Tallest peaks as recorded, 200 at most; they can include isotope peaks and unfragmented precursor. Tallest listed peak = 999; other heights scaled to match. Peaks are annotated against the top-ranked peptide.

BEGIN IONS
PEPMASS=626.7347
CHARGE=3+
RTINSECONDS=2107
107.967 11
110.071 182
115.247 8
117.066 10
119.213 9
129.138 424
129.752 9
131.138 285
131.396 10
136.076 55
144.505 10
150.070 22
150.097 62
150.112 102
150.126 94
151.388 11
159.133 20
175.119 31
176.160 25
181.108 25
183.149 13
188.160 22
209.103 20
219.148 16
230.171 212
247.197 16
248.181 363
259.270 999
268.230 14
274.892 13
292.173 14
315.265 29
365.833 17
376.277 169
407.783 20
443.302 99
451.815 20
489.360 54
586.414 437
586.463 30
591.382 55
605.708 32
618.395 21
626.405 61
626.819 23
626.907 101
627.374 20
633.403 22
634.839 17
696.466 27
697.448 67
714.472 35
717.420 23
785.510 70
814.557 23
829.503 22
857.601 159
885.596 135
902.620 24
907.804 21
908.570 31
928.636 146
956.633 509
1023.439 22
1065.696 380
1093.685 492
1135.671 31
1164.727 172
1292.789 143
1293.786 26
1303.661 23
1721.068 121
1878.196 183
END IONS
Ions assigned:
376.28 y1+
489.36 y2+
586.41 y3+
714.47 y4+
785.51 y5+
814.56 b4+
407.78 b4++
885.60 b5+
443.30 b5++
956.63 b6+
1093.69 b7+
1164.73 b8+
1292.79 b9+
696.47 y4-H2O+
697.45 y4-NH3+
857.60 a5+
928.64 a6+
1065.70 a7+
1878.20 prec+
181.11 int. AH-CO
209.10 int. AH
110.07 immonium H
230.17 cleaved tag
129.14 reporter
131.14 reporter
1293.79 b9+ isotope
Possible peptides: {"(+229.16)-K(+229.16)LGGAAHAQPIK(+229.16)": "confident"}
Elemental formula: C77[13C]12H151N20[15N]3O20
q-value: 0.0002
Protein match: Glucose-6-phosphate 1-dehydrogenase (zwf, P54547)
Location: 392-403
Protein's organism: Bacillus subtilis
Measured neutral mass: 1877.182 Da

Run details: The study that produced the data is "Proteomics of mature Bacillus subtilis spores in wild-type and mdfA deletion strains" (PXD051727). Biological source: Bacillus subtilis PY79. Experimental condition: strain: PY79; material: mature spores; extract: high pH reversed-phase peptide fraction; fraction: 7. Protease used: trypsin. Acquisition instrument: Orbitrap Fusion.